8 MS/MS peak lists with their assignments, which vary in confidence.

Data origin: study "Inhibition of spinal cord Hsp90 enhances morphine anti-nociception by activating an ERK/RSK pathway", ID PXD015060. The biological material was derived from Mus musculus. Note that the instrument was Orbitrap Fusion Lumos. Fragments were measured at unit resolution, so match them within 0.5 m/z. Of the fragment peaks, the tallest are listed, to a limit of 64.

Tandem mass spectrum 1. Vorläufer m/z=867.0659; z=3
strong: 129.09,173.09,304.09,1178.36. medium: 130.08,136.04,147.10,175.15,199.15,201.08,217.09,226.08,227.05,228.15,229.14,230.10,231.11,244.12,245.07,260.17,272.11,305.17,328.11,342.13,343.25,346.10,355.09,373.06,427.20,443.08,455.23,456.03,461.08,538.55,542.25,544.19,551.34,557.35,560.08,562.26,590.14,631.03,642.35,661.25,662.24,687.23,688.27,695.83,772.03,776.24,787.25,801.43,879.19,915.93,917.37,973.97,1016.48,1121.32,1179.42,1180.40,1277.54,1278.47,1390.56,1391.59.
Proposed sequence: VKDT[Phospho]EDVPMILVGNKCDLEDER via the M+1 peak, firm, 98%
Modifications: phosphorylation on T4; Chemical formula: C105H177N28O42PS2; Theoretical neutral mass: 2597.1754 Da; Backbone bonds with an ion: 12 of 21; Protein: Ras-related protein Rap-1A (Rap1a, P62835); Residues whose order the peaks leave open: V1-K2, D3-E5, V7-I10, N14-K15, L18-D20
Interpreted peaks:
- 304.09: y2
- 1178.36: y10
- 661.25: y5
- 175.15: y1
- 1179.42: y10 iso1
- 1277.54: y11
- 1278.47: y11 iso1
- 879.19: y7
- 228.15: b2
- 915.93: y16^2+
- 1390.56: y12
- 1391.59: y12 iso1
- 1121.32: y9
- 695.83: y12^2+
- 776.24: y6
- 973.97: y17^2+
- 662.24: y5 iso1

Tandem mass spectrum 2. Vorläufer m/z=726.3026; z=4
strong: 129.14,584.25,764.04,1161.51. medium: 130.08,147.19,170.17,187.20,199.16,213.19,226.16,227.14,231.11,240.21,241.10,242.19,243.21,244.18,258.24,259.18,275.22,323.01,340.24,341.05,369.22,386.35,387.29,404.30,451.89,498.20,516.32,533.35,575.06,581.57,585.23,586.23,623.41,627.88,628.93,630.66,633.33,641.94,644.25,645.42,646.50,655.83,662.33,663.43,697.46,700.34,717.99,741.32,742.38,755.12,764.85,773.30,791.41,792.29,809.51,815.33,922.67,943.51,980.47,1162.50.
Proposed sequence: EEKESDDKPEIEDVGS[Phospho]DEEEEEKK, fair, 65% / EEKES[Phospho]DDKPEIEDVGSDEEEEEKK, speculative, 35%
Protein: Heat shock protein HSP 90-alpha (Hsp90aa1, P07901)
Interpreted peaks, assuming the first:
- 129.14: y1-18
- 764.04: b13-18^2+ or y20-98^3+
- 1161.51: y10-98
- 791.41: y6
- 662.33: y5
- 241.10: b2-18
- 275.22: y2
- 533.35: y4
- 1162.50: y10-98 iso1
- 387.29: b3 or y3-17
- 147.19: y1
- 922.67: y16-98^2+ or y15^2+
- 700.34: b6-18
- 258.24: y2-17
- 231.11: a2
- 809.51: y14-98^2+
- 792.29: y6 iso1
- 815.33: b7-18
- 404.30: y3
- 516.32: b4 or y4-17
- 369.22: b3-18
- 663.43: y5 iso1

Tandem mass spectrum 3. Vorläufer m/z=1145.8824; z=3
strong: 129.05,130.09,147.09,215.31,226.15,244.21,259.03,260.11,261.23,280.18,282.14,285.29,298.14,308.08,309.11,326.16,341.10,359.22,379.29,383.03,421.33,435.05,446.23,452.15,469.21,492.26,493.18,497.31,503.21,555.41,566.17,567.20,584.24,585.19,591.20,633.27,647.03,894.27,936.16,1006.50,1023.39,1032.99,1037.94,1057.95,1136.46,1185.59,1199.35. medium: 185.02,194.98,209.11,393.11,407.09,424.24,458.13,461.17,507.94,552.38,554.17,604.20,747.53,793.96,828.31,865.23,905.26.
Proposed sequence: no confident match

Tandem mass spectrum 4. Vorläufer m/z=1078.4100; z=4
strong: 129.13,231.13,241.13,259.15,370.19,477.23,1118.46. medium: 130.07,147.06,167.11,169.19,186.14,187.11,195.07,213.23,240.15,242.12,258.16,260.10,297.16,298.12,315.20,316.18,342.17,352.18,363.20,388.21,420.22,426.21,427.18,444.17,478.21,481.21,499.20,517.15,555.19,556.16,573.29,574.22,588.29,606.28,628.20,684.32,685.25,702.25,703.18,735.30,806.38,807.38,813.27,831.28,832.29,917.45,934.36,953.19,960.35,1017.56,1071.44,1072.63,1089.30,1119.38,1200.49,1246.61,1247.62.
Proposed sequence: EEEEEGEKEEEEEGQEEEEEEDEGVKS[Phospho]DQAEEGGSEK via the M+2 peak, firm, 99%
Modifications: phosphorylation on S27; Chemical formula: C165H251N42O91P; Theoretical neutral mass: 4307.6042 Da; Backbone bonds with an ion: 11 of 36; Protein: Neurofilament medium polypeptide (Nefm, P08553); Residues whose order the peaks leave open: E5-K8, E9-D28, S35-E36
Interpreted peaks:
- 241.13: b2-18
- 129.13: y1-18
- 370.19: b3-18
- 477.23: y5
- 231.13: a2
- 1118.46: y11-98
- 388.21: b3
- 606.28: y6
- 1119.38: y11-98 iso1
- 499.20: b4-18
- 258.16: y2-18
- 806.38: y8
- 934.36: y9
- 735.30: y7
- 363.20: y3
- 628.20: b5-18
- 1071.44: b9-18
- 1246.61: y12-98
- 147.06: y1
- 420.22: y4
- 1200.49: b10-18
- 1017.56: y19-98^2+
- 517.15: b4
- 807.38: y8 iso1
- 478.21: y5 iso1
- 960.35: b8
- 1089.30: b18^2+ or b9
- 1072.63: b9-18 iso1
- 588.29: y6-18

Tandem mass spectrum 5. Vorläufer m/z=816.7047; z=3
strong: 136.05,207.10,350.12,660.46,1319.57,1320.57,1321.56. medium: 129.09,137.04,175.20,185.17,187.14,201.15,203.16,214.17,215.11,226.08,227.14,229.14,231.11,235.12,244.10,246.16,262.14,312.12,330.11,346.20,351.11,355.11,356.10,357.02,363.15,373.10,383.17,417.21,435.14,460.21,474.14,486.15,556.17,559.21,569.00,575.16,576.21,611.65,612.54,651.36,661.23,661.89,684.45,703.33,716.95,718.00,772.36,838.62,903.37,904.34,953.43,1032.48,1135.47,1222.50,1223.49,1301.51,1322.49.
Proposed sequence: YADLT[Phospho]EDQLPSCESLKDTIAR, firm, 99%
Modifications: phosphorylation on T5; Chemical formula: C100H163N26O41PS; Theoretical neutral mass: 2447.0927 Da; Backbone bonds with an ion: 14 of 20; Protein: Phosphoglycerate mutase 1 (Pgam1, Q9DBJ1); Residues whose order the peaks leave open: Y1-A2, L4-E6, D7-Q8, S14-L15, T18-I19
Interpreted peaks:
- 1319.57: y12
- 660.46: y12^2+
- 1320.57: y12 iso1
- 136.05: Imm-Y
- 350.12: b3
- 207.10: a2
- 235.12: b2
- 460.21: y4
- 903.37: y8
- 1222.50: y11
- 575.16: y5
- 175.20: y1
- 716.95: y13^2+
- 231.11: y4^2+
- 703.33: y6
- 351.11: b3 iso1
- 229.14: y2-17
- 772.36: y14-17^2+ or y14-18^2+
- 559.21: y10-18^2+ or y15^3+
- 904.34: y8 iso1
- 1223.49: y11 iso1
- 651.36: y12-18^2+
- 611.65: y11^2+
- 1032.48: y9
- 838.62: y15^2+
- 1135.47: y10
- 246.16: y2
- 576.21: y5 iso1

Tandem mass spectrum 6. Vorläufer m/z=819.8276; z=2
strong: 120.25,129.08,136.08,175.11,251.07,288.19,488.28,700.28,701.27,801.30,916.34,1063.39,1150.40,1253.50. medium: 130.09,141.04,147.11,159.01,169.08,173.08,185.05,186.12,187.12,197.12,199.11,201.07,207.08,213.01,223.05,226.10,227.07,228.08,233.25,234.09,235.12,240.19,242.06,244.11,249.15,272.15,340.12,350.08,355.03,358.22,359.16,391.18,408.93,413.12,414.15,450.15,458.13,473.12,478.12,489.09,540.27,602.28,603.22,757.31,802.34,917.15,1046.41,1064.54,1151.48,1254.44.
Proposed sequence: GT[Phospho]FCSFDTPDEAIR, good, 95%
Modifications: phosphorylation on T2; Chemical formula: C67H100N17O27PS; Theoretical neutral mass: 1637.6433 Da; Backbone bonds with an ion: 11 of 13; Protein: 4-aminobutyrate aminotransferase, mitochondrial (Abat, P61922); Residues whose order the peaks leave open: G1-F3
Interpreted peaks:
- 700.28: y6
- 801.30: y7
- 1063.39: y9
- 488.28: y4
- 288.19: y2
- 175.11: y1
- 916.34: y8
- 1253.50: y11
- 1150.40: y10
- 701.27: y6 iso1
- 359.16: y3
- 1254.44: y11 iso1
- 802.34: y7 iso1
- 917.15: y8 iso1
- 603.22: y5
- 141.04: b2-98
- 1151.48: y10 iso1
- 1064.54: y9 iso1
- 478.12: b5-98
- 489.09: b4
- 391.18: b4-98
- 1046.41: y9-17

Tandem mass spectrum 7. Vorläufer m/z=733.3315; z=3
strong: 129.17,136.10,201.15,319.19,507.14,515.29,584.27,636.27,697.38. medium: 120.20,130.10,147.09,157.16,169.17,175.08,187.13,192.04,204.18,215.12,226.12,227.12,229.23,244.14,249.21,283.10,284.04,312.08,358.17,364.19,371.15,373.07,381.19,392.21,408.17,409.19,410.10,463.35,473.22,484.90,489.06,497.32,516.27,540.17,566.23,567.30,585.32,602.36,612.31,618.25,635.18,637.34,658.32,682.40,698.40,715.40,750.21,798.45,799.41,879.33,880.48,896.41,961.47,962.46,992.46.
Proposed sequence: DKPMYDEIFYTLS[Phospho]PVDGK, good, 95%
Modifications: phosphorylation on S13; Chemical formula: C97H145N20O34PS; Theoretical neutral mass: 2196.9690 Da; Backbone bonds with an ion: 9 of 17; Protein: EH domain-containing protein 3 (Ehd3, Q9QXY6); Residues whose order the peaks leave open: D1-K2, P3-E7, F9-Y10, T11-L12, P14-V15
Interpreted peaks:
- 136.10: Imm-Y
- 515.29: y5
- 129.17: y1-18
- 697.38: y7-98
- 584.27: y6-98
- 319.19: y3
- 120.20: Imm-F
- 961.47: y9-98
- 226.12: b2-18
- 204.18: y2
- 879.33: b7
- 516.27: y5 iso1
- 244.14: b2
- 798.45: y8-98
- 992.46: b8
- 962.46: y9-98 iso1
- 896.41: y8
- 147.09: y1
- 187.13: y2-17
- 880.48: b7 iso1
- 618.25: b5-17
- 698.40: y7-98 iso1
- 682.40: y6

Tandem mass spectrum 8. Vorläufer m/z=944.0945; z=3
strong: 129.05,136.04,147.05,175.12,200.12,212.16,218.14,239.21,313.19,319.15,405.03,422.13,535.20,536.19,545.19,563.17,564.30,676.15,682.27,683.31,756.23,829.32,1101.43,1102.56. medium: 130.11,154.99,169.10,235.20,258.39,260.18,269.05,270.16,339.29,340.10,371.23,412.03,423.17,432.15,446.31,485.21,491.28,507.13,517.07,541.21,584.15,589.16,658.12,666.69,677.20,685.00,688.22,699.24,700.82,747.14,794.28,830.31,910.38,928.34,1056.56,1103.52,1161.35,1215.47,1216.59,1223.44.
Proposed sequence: HTGPGILSM[Oxidation]ANAGPNT[Phospho]NGSQFFICTAK, tentative, 60% / HTGPGILS[Phospho]M[Oxidation]ANAGPNTNGSQFFICTAK, speculative, 30% / HTGPGILSM[Oxidation]ANAGPNTNGS[Phospho]QFFICTAK, speculative, 10%
Protein: Peptidyl-prolyl cis-trans isomerase A (Ppia, P17742)
Interpreted peaks, assuming the first:
- 422.13: y4
- 147.05: y1
- 535.20: y5
- 563.17: b6
- 1101.43: y10
- 682.27: y6
- 829.32: y7
- 129.05: y1-18
- 756.23: y13^2+
- 676.15: b7
- 545.19: b6-18
- 218.14: y2
- 200.12: y2-18
- 319.15: y3
- 1215.47: y11
- 1216.59: y11 iso1
- 928.34: b19-18^2+
- 491.28: b10^2+
- 830.31: y7 iso1
- 432.15: b5-18
- 423.17: y4 iso1
- 910.38: b9
- 1223.44: b13